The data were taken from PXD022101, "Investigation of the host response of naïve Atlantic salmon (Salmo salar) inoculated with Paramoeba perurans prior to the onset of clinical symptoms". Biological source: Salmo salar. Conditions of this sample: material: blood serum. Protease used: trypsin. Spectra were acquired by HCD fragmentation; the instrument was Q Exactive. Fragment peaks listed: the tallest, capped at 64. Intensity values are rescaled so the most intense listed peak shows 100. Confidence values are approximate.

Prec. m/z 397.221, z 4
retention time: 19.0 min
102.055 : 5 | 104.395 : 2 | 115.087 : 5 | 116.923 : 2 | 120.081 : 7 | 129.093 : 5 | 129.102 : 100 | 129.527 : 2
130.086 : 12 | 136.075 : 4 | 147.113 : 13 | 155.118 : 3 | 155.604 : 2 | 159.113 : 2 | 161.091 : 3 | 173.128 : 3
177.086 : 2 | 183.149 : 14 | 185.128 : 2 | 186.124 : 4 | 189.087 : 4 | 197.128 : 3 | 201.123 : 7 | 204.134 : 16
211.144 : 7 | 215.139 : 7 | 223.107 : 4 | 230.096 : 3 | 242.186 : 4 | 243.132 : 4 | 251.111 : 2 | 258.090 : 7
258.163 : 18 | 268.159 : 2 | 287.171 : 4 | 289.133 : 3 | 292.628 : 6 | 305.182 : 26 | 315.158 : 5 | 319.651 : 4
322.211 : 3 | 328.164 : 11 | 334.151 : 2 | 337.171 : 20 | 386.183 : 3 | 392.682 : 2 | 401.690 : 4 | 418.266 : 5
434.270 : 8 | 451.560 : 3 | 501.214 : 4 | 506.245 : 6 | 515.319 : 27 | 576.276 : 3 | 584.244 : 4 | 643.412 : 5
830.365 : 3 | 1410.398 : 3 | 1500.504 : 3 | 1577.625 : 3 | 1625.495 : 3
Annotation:
147.11  y1 +K
204.13  y2 +G
305.18  y3 +T
418.27  y4 +I
515.32  y5 +P
258.16  y5++
643.41  y6 +K
322.21  y6++
258.09  b2 +PC(+57.02)
386.18  b3 +K
501.21  b4 +D
251.11  b4++
830.37  b7 +TVE
129.10  y1-H2O
130.09  y1-NH3
186.12  y2-H2O
287.17  y3-H2O
201.12  y4-NH3++
434.27  y8-H2O++
584.24  b5-H2O
292.63  b5-H2O++
230.10  a2
183.15  internal PI-CO
197.13  internal IT-H2O
211.14  internal PI
215.14  internal IT
242.19  internal IK
243.13  internal EI
289.13  internal C(+57.02)K
102.06  imm(E)
Peptide candidates:
* PC(+57.02)KDTVEIKPITGK (firm)
Elemental formula: C69H120N18O22S
Calculated mass: 1584.8545 Da
Explained intensity: 72%
Backbone bonds with an ion: 10 of 13
Protein: Fibrinogen gamma chain (fgg, A0A1S3RF10)
Residues: 157-170
Protein's organism: Salmo salar
Order not shown by the fragments: P1-C2, T5-E7